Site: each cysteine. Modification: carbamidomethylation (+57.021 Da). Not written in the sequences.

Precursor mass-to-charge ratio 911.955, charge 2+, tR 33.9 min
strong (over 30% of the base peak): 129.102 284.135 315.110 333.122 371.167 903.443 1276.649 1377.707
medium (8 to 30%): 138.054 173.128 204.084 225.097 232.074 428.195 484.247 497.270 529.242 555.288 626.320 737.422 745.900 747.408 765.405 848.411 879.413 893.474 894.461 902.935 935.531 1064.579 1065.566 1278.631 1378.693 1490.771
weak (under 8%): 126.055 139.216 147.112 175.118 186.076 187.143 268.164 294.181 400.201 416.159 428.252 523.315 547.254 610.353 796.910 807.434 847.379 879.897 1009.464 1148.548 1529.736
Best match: CATITPDEKRVEEFK
Probability correct: 99%
Alternative assignments: none in contention
Theoretical neutral mass: 1821.8931 Da; Share of listed intensity explained: 54%; Backbone bonds with an ion: 9 of 14; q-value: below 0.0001; From protein: Isocitrate dehydrogenase [NADP] (A0A7M7GAJ9); Species: Nasonia vitripennis; Precursor neutral mass: 1821.895 Da
Labelled peaks: 129.102 y1-H2O | 147.112 y1 | 204.084 a2 | 232.074 b2 | 294.181 y2 | 315.110 b3-H2O | 333.122 b3 | 428.195 b4-H2O | 529.242 b5-H2O | 547.254 b5 | 626.320 internal PDEKR | 745.900 y12++ | 807.434 y6 | 902.935 precursor-H2O++ | 903.443 precursor-NH3++ | 935.531 y7 | 1064.579 y8 | 1276.649 y10 | 1377.707 y11 | 1490.771 y12 | 1529.736 b13

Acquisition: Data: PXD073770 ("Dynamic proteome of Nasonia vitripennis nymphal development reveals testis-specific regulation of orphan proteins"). Biological source: Nasonia vitripennis. Proteins were cut into peptides with trypsin. Source instrument: Q Exactive HF.